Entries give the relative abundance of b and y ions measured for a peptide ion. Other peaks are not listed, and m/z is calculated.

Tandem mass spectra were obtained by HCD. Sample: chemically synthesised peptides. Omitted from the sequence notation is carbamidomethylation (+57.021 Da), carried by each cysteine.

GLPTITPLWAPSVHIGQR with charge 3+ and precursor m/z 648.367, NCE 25
(171.113 11%) [b2]
(360.199 4%) [y3]
(369.213 4%) [b4]
(447.251 25%) [y8++]
(482.770 11%) [y9++]
(575.809 14%) [y10++]
(583.345 4%) [b6]
(610.342 7%) [y5]
(632.352 7%) [y11++]
(680.878 100%) [y12++]
(731.402 68%) [y13++]
(787.944 29%) [y14++]
(838.468 21%) [y15++]
(886.994 39%) [y16++]
(893.495 36%) [y8]
(964.532 11%) [y9]
(1150.612 7%) [y10]
(1360.748 4%) [y12]

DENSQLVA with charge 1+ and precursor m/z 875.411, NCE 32
(245.077 99%) [b2]
(359.120 92%) [b3]
(446.152 99%) [b4]
(574.210 59%) [b5]
(687.294 100%) [b6]
(786.363 5%) [b7]

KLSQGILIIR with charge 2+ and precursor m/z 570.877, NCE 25
(175.119 27%) [y1]
(242.186 44%) [b2]
(288.203 12%) [y2]
(329.218 9%) [b3]
(401.287 8%) [y3]
(406.771 2%) [y7++]
(450.287 3%) [y8++]
(457.277 5%) [b4]
(506.829 6%) [y9++]
(514.298 3%) [b5]
(514.371 18%) [y4]
(627.382 6%) [b6]
(627.455 6%) [y5]
(684.477 30%) [y6]
(740.466 3%) [b7]
(812.535 15%) [y7]
(853.551 6%) [b8]
(899.567 100%) [y8]
(966.635 8%) [b9]
(1012.651 48%) [y9]

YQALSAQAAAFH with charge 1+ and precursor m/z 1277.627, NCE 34
(156.077 93%) [y1]
(292.129 73%) [b2]
(303.145 56%) [y2]
(363.166 100%) [b3]
(374.182 33%) [y3]
(445.219 36%) [y4]
(476.250 16%) [b4]
(516.257 34%) [y5]
(563.282 9%) [b5]
(634.320 16%) [b6]
(644.315 9%) [y6]
(715.352 11%) [y7]
(762.378 8%) [b7]
(802.384 13%) [y8]
(833.415 13%) [b8]
(904.452 8%) [b9]
(915.468 5%) [y9]
(975.489 4%) [b10]
(986.505 6%) [y10]

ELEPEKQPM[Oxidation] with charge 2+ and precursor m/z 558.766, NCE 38
(166.053 35%) [y1]
(243.134 34%) [b2]
(263.106 100%) [y2]
(372.177 2%) [b3]
(373.181 36%) [y6++]
(391.165 7%) [y3]
(519.260 19%) [y4]
(648.302 11%) [y5]
(745.355 34%) [y6]
(854.425 2%) [b7]
(874.398 1%) [y7]

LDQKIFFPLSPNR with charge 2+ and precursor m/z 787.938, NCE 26
(229.118 5%) [b2]
(357.177 22%) [b3]
(386.215 11%) [y3]
(473.247 8%) [y4]
(485.272 19%) [b4]
(598.356 46%) [b5]
(609.853 14%) [y10++]
(673.883 41%) [y11++]
(683.383 73%) [y6]
(731.396 8%) [y12++]
(745.424 24%) [b6]
(830.452 46%) [y7]
(892.493 27%) [b7]
(977.520 100%) [y8]
(1090.604 51%) [y9]
(1189.662 3%) [b10]
(1218.699 8%) [y10]

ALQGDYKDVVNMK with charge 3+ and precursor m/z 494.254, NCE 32
(147.113 71%) [y1]
(185.128 64%) [b2]
(278.153 50%) [y2]
(313.187 12%) [b3]
(392.196 60%) [y3]
(417.231 19%) [y7++]
(491.265 45%) [y4]
(498.763 79%) [y8++]
(545.282 2%) [b10++]
(556.276 12%) [y9++]
(584.787 81%) [y10++]
(590.333 36%) [y5]
(648.816 64%) [y11++]
(705.360 100%) [y6]
(833.455 26%) [y7]
(891.421 7%) [b8]
(996.518 14%) [y8]
(1111.545 5%) [y9]
(1168.567 10%) [y10]

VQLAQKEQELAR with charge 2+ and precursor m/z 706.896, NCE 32
(175.119 12%) [y1]
(228.134 100%) [b2]
(246.156 7%) [y2]
(341.218 34%) [b3]
(359.240 10%) [y3]
(412.255 12%) [b4]
(437.243 5%) [y7++]
(488.283 6%) [y4]
(501.272 5%) [y8++]
(536.791 16%) [y9++]
(540.314 3%) [b5]
(584.322 1%) [b10++]
(593.333 41%) [y10++]
(616.341 20%) [y5]
(657.362 16%) [y11++]
(745.384 44%) [y6]
(797.452 3%) [b7]
(873.479 47%) [y7]
(1001.537 44%) [y8]
(1054.553 2%) [b9]
(1072.575 60%) [y9]
(1167.637 1%) [b10]
(1185.659 56%) [y10]
(1313.717 1%) [y11]

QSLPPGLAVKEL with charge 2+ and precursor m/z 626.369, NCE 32
(132.102 6%) [y1]
(216.098 18%) [b2]
(329.182 21%) [b3]
(389.239 14%) [y3]
(413.755 5%) [y8++]
(462.282 55%) [y9++]
(488.308 4%) [y4]
(559.345 5%) [y5]
(729.451 6%) [y7]
(764.430 3%) [b8]
(826.503 28%) [y8]
(863.499 2%) [b9]
(923.556 100%) [y9]
(1036.640 7%) [y10]
(1123.672 3%) [y11]

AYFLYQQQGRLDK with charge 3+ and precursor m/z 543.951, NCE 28
(147.113 11%) [y1]
(235.108 23%) [b2]
(262.140 2%) [y2]
(375.224 2%) [y3]
(382.176 10%) [b3]
(422.735 2%) [y7++]
(486.765 7%) [y8++]
(495.260 1%) [b4]
(568.296 47%) [y9++]
(588.346 5%) [y5]
(624.838 41%) [y10++]
(658.324 1%) [b5]
(698.373 100%) [y11++]
(716.405 5%) [y6]
(779.904 7%) [y12++]
(844.464 6%) [y7]
(972.522 4%) [y8]
(1135.585 4%) [y9]

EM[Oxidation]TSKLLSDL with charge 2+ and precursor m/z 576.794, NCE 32
(132.102 100%) [y1]
(247.129 81%) [y2]
(277.085 23%) [b2]
(334.161 27%) [y3]
(560.329 8%) [y5]
(706.344 14%) [b6]
(775.456 25%) [y7]
(819.428 17%) [b7]
(876.504 61%) [y8]
(906.460 8%) [b8]
(1021.487 14%) [b9]

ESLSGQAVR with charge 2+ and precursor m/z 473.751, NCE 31
(175.119 13%) [y1]
(217.082 10%) [b2]
(274.187 7%) [y2]
(309.172 2%) [y6++]
(345.224 17%) [y3]
(365.714 2%) [y7++]
(473.283 12%) [y4]
(530.305 56%) [y5]
(617.337 100%) [y6]
(730.421 21%) [y7]
(817.453 5%) [y8]